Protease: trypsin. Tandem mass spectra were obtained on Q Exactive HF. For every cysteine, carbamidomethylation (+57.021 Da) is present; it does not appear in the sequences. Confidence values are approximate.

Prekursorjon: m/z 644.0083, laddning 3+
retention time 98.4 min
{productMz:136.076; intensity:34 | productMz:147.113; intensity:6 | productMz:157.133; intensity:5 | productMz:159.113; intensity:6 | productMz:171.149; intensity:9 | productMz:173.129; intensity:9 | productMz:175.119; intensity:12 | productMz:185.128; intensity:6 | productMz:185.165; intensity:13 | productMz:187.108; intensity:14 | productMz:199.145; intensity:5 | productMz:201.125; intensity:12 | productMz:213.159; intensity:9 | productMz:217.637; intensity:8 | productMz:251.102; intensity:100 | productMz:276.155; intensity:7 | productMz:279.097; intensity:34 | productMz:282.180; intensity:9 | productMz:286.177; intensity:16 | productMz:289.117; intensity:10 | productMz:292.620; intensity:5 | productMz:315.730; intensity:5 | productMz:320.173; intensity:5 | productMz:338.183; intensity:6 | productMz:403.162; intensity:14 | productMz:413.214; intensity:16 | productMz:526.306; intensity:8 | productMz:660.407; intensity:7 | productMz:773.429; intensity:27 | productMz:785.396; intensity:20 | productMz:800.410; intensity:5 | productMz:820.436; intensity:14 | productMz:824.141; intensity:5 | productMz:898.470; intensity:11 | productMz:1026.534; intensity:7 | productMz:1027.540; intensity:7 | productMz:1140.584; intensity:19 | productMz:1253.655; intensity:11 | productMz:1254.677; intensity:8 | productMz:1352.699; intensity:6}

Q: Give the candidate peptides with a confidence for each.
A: DYLSVVLNQLCVLHEK - 99%

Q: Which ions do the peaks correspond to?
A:
* 147.113 = y1
* 276.155 = y2
* 413.214 = y3
* 526.306 = y4
* 785.396 = y6
* 898.470 = y7
* 1026.534 = y8
* 1140.584 = y9
* 1253.655 = y10
* 279.097 = b2
* 251.102 = a2
* 159.113 = internal-SV-CO
* 171.149 = internal-VV-CO
* 173.129 = internal-LS-CO
* 185.165 = internal-VL-CO
* 187.108 = internal-SV
* 199.145 = internal-VV
* 201.125 = internal-LS
* 213.159 = internal-VL
* 286.177 = internal-SVV
* 136.076 = Y immonium
* 1027.540 = y8 13C

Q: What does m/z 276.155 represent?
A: m/z 276.155 is labelled y2, which refers to the last 2 residues (EK), charge 1+.